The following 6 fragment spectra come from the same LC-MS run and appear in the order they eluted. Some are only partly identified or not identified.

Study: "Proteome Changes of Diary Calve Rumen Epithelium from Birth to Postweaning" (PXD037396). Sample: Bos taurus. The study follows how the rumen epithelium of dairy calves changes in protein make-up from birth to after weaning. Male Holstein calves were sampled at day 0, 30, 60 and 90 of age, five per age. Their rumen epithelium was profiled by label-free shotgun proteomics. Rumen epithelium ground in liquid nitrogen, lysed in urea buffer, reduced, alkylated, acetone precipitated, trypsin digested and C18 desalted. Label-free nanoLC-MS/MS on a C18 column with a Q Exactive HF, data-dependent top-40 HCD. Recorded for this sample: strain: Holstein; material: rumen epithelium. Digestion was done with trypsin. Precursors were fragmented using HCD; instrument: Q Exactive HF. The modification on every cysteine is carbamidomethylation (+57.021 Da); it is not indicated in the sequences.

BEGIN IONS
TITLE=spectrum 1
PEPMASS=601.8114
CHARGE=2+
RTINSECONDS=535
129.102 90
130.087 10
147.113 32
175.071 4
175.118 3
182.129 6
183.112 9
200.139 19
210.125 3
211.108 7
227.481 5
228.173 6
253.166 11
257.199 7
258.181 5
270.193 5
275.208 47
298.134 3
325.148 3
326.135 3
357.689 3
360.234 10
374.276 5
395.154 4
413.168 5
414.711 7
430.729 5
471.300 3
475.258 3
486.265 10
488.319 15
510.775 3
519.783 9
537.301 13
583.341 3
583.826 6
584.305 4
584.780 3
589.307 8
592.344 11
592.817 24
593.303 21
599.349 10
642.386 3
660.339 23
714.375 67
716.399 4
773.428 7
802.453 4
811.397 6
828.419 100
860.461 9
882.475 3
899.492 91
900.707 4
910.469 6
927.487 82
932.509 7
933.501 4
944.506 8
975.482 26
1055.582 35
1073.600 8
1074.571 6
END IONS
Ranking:
* QVDSLANDKGR, probability 0.99
Precursor mass error: +2.6 ppm; Precursor neutral mass: 1201.608 Da; Order not shown by the fragments: K9-G10
Explained peaks: 175.118: y1, 360.234: y3, 475.258: y4, 589.307: y5, 660.339: y6, 773.428: y7, 860.461: y8, 430.729: y8(2+), 975.482: y9, 1074.571: y10, 210.125: b2-H2O, 211.108: b2-NH3, 325.148: b3-H2O, 326.135: b3-NH3, 413.168: b4-NH3, 200.139: a2, 593.303: prec-NH3(2+)

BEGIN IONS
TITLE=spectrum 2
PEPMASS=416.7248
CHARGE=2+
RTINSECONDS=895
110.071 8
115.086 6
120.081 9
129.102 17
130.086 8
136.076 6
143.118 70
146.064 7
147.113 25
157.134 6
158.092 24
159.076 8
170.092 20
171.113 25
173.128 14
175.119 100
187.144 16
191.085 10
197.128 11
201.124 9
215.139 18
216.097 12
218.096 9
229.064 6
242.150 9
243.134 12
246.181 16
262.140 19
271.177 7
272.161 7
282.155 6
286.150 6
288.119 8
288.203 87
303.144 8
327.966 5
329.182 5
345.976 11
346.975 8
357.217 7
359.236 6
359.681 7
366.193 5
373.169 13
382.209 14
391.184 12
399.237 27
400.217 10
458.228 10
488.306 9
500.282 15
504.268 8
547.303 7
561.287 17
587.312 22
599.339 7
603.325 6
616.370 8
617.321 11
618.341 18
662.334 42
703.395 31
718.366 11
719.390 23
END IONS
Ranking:
* GITGIEDK, probability 0.99
Precursor mass error: +1.5 ppm; Precursor neutral mass: 831.435 Da; Order not shown by the fragments: G1-I2
Explained peaks: 147.113: y1, 262.140: y2, 391.184: y3, 504.268: y4, 561.287: y5, 662.334: y6, 171.113: b2, 272.161: b3, 329.182: b4, 129.102: y1-H2O, 130.086: y1-NH3, 373.169: y3-H2O, 143.118: a2

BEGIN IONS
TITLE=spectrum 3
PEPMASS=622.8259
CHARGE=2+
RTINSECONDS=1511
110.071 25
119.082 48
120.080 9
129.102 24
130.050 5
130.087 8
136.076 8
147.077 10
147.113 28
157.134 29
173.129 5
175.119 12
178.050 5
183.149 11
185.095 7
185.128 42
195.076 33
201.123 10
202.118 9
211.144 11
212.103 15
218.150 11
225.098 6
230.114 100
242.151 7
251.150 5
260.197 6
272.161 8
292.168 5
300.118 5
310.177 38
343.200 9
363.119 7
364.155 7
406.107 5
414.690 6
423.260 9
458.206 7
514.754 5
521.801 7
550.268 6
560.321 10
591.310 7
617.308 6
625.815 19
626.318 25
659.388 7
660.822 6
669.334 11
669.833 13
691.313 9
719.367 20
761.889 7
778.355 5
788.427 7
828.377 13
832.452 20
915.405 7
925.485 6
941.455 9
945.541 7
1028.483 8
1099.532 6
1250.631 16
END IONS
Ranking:
* SDPLIQTDTVR, probability 0.90
Precursor mass error: -2.9 ppm; Precursor neutral mass: 1243.637 Da; Order not shown by the fragments: S1-D2, T7-V10
Explained peaks: 175.119: y1, 591.310: y5, 719.367: y6, 832.452: y7, 945.541: y8, 521.801: y9(2+), 300.118: b3

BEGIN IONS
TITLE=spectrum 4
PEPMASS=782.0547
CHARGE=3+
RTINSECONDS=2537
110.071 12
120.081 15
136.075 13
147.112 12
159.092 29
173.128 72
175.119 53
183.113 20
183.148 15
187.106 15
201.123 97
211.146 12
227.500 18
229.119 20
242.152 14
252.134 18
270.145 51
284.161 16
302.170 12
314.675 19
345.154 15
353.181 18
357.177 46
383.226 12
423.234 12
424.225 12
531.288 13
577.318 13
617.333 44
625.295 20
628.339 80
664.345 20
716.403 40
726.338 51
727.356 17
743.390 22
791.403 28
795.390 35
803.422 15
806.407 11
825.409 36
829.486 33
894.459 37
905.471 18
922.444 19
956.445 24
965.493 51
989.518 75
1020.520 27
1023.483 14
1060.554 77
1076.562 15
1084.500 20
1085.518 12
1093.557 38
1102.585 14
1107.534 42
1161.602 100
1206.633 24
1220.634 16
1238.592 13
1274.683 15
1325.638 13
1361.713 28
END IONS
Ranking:
* SLVSGGATQVTGTTGAMVTSDTFR, probability 0.90
Precursor mass error: +2.0 ppm; Precursor neutral mass: 2343.142 Da; Order not shown by the fragments: S1-L2, V3-G6, A7-T14, G15-A16, S20-D21, T22-F23
Explained peaks: 175.119: y1, 423.234: y3, 625.295: y5, 726.338: y6, 825.409: y7, 956.445: y8, 1084.500: y10, 922.444: y18(2+), 201.123: b2, 183.113: b2-H2O, 173.128: a2, 120.081: imm. F
Probable second peptide in the scan: VEQLQAVMSSTLEK (2+), giving 147.112: y1, 229.119: b2, 357.177: b3, 577.318: y5, 795.390: y7, 894.459: y8, 965.493: y9, 1093.557: y10, 1206.633: y11

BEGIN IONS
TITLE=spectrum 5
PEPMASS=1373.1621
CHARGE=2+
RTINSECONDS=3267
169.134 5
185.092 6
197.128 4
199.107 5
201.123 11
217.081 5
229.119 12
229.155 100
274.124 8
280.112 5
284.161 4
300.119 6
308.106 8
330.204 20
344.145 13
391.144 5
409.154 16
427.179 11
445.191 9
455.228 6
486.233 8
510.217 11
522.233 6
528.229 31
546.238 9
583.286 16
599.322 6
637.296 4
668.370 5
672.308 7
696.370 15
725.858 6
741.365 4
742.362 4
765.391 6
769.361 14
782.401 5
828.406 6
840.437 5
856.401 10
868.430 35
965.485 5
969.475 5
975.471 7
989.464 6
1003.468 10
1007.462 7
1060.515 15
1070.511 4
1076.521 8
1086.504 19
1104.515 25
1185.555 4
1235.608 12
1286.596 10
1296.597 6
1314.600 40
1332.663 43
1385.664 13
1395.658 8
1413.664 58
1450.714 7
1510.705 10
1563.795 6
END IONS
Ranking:
* DLDTTPVSSGFGHVPPPYQLCFTPL, probability 0.90
Precursor mass error: -2.2 ppm; Precursor neutral mass: 2744.310 Da; Order not shown by the fragments: D1-L2, P6-V7, S8-H13, P16-L20, C21-F22, P24-L25
Explained peaks: 229.155: y2, 330.204: y3, 637.296: y5, 1235.608: y10, 1332.663: y11, 229.119: b2, 344.145: b3, 445.191: b4, 546.238: b5, 742.362: b7, 1314.600: b13, 1413.664: b14, 1510.705: b15, 427.179: b4-H2O, 528.229: b5-H2O, 1296.597: b13-H2O, 1395.658: b14-H2O, 989.464: b19-H2O(2+), 201.123: a2, 1286.596: a13, 1385.664: a14, 169.134: internal PV-CO, 197.128: internal PV, 199.107: internal TP, 217.081: internal DT, 274.124: internal LC, 280.112: internal CF-CO, 284.161: internal PVS, 308.106: internal CF, 391.144: internal CFT-H2O, 409.154: internal CFT, 455.228: internal PPPY, 486.233: internal PPYQ, 583.286: internal PPPYQ, 599.322: internal PPYQL, 696.370: internal PPPYQL

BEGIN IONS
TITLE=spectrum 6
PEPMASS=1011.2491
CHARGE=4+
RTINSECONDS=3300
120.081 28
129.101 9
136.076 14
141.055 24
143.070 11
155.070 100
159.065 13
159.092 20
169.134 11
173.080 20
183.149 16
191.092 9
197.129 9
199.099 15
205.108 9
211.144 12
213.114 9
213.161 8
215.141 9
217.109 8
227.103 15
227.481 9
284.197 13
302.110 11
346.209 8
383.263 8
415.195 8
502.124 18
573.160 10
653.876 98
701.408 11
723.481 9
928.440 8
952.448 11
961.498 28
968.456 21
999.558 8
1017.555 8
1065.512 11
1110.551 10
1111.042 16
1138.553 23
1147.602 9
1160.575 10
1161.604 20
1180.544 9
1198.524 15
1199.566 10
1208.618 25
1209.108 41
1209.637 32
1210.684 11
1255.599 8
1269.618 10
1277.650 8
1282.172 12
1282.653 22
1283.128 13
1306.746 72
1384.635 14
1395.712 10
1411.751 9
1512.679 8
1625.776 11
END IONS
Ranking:
* QYFPETWLWDLFPVGYSGEESVHITVPDTITTWK, probability 0.60
Precursor neutral mass: 4040.967 Da
Explained peaks: 961.498: y8, 1161.604: y10, 1411.751: y12, 1110.551: y20(2+), 1208.618: y22(2+), 1065.512: b8, 1384.635: b23(2+), 129.101: y1-H2O, 120.081: imm. F, 136.076: imm. Y, 159.092: imm. W